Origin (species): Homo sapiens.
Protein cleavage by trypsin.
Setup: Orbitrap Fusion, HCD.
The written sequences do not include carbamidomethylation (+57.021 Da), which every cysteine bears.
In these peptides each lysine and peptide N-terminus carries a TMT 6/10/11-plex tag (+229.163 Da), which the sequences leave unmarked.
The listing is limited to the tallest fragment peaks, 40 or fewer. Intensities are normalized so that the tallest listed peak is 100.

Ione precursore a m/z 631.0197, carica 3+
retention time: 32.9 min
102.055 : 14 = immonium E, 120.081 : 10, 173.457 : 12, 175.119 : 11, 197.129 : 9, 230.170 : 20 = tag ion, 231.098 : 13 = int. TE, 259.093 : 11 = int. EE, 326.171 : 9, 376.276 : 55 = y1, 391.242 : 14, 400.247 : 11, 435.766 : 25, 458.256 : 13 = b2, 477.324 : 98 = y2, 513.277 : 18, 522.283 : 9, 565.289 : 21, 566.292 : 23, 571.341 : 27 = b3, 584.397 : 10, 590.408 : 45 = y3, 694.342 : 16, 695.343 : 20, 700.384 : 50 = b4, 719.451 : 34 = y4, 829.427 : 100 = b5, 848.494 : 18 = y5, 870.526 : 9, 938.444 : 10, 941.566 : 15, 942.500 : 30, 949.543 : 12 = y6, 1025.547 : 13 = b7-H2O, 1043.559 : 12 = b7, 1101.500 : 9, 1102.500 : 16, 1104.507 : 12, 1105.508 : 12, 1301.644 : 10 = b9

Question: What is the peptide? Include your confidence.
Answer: NNLEELTEELTK, very strong, 99%

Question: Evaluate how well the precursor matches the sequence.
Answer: A theoretical m/z of 631.0190 puts the error at +1.1 ppm.